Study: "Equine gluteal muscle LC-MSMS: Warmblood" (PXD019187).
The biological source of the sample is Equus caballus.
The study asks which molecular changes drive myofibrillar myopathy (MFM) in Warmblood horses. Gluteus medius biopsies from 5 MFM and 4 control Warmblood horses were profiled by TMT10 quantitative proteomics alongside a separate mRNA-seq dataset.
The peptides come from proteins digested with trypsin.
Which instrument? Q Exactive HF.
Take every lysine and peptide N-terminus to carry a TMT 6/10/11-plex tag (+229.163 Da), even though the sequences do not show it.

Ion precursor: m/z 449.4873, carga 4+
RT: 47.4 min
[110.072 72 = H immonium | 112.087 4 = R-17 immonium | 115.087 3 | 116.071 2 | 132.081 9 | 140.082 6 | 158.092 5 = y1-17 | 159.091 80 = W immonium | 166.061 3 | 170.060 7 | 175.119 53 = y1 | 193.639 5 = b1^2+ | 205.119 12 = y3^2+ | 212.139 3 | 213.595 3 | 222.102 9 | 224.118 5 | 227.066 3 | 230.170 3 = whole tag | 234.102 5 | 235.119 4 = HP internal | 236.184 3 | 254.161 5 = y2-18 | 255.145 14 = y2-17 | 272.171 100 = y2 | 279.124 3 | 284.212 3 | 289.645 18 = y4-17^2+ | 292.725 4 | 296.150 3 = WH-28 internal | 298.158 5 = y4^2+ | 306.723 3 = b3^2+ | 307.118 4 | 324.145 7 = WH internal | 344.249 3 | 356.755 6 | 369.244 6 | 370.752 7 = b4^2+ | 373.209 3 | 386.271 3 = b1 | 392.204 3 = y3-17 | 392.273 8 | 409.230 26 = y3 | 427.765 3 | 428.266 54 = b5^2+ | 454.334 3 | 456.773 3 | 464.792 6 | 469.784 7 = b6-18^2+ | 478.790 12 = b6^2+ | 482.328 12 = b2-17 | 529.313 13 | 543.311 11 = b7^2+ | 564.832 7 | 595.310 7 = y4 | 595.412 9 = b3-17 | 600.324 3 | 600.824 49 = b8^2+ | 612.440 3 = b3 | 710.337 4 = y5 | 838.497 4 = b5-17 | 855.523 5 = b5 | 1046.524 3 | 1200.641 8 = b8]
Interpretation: RLIQDTEDWHPR
Confidence in the match: very strong
Alternative assignments: -
Chemical formula: C76[13C]4H124N23[15N]O23
Precursor error: -9.7 ppm
Cleavages seen: 10 of 11
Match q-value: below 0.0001
Order not shown by the fragments: none